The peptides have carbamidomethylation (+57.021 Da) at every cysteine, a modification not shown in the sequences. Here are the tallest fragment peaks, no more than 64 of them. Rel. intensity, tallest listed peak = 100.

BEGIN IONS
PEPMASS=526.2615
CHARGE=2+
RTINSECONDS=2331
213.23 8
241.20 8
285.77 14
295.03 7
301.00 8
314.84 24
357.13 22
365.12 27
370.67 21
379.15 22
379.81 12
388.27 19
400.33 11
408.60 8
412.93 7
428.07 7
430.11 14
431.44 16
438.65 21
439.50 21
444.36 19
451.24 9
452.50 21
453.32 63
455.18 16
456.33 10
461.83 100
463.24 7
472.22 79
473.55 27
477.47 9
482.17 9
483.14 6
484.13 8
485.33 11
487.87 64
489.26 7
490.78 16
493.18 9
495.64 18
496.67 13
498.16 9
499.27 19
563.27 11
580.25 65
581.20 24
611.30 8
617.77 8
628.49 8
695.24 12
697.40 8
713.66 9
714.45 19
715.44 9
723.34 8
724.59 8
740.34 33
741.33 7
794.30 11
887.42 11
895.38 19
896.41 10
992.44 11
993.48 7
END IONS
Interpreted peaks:
241.20: b2-NH3
295.03: y2
357.13: b3
455.18: b4-NH3
472.22: b4
563.27: y4-NH3
580.25: y4
581.20: y4 isotope
611.30: b5-NH3
628.49: b5
695.24: y5
740.34: b6-NH3
741.33: b6-NH3 isotope
794.30: y6
887.42: b7-NH3
895.38: y7
896.41: y7 isotope
Possible sequences:
1. RTVDREFE [near certain, 99%]
Modified residues: none
Chemical formula: C44H70N14O16
Theoretical neutral mass: 1050.5094 Da
Matched intensity: 30%
Residues whose order the peaks leave open: F7-E8

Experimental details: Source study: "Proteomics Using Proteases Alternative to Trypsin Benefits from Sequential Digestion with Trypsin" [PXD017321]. Source organism: Schizosaccharomyces pombe OY26. Experimental condition: strain: oy26; material: whole cell lysate; extract: in-gel digest with GluC. Digestion protease: Glu-C. Peptides were fragmented with CID and the spectra were recorded on LTQ Orbitrap Elite. The fragment scans are low resolution (about ±0.5 m/z).